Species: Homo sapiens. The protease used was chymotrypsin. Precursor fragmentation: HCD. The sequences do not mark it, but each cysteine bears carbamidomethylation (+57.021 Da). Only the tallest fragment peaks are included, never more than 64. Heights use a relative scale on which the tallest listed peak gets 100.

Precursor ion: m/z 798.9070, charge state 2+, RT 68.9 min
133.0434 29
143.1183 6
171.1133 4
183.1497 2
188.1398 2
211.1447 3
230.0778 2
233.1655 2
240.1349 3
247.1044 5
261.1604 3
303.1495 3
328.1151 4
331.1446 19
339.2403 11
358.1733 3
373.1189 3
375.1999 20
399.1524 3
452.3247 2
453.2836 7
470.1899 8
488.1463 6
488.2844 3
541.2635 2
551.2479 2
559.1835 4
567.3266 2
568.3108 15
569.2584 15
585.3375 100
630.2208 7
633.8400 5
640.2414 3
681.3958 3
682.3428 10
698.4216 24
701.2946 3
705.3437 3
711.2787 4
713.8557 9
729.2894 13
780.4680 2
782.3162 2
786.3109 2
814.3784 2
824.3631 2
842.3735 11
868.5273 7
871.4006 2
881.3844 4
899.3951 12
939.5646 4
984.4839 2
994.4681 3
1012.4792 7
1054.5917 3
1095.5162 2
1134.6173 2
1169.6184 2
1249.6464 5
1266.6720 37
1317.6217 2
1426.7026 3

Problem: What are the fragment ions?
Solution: y2 at 247.1044, y3 at 375.1999, y4 at 488.2844, y5 at 585.3375, y6 at 698.4216, y8 at 868.5273, y9 at 939.5646, y10 at 1054.5917, y11 at 1169.6184, y12 at 1266.6720, y12^2 at 633.8400, y13 at 1426.7026, y13^2 at 713.8557, b2 at 171.1133, b3 at 331.1446, b7 at 729.2894, b9 at 899.3951, b10 at 1012.4792, y2-NH3 at 230.0778, y3-NH3 at 358.1733, y5-NH3 at 568.3108, y6-NH3 at 681.3958, y7-NH3 at 780.4680, y12-NH3 at 1249.6464, y13-NH3^2 at 705.3437, b6-H2O at 640.2414, b7-H2O at 711.2787, b8-H2O at 782.3162, b9-H2O at 881.3844, b10-H2O at 994.4681, a2 at 143.1183, a3 at 303.1495, a7 at 701.2946, a9 at 871.4006, a10 at 984.4839, internal IP-CO at 183.1497, internal IP at 211.1447, internal PDD at 328.1151, internal PIK at 339.2403, internal CPD at 373.1189, internal PDDA at 399.1524, internal IPIK at 452.3247, internal PIKN at 453.2836, internal PDDAA at 470.1899, internal CPDD at 488.1463, internal PDDAAV at 569.2584, C(cam) immonium at 133.0434

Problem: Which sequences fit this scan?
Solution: GICPDDAAVIPIKNN (99%)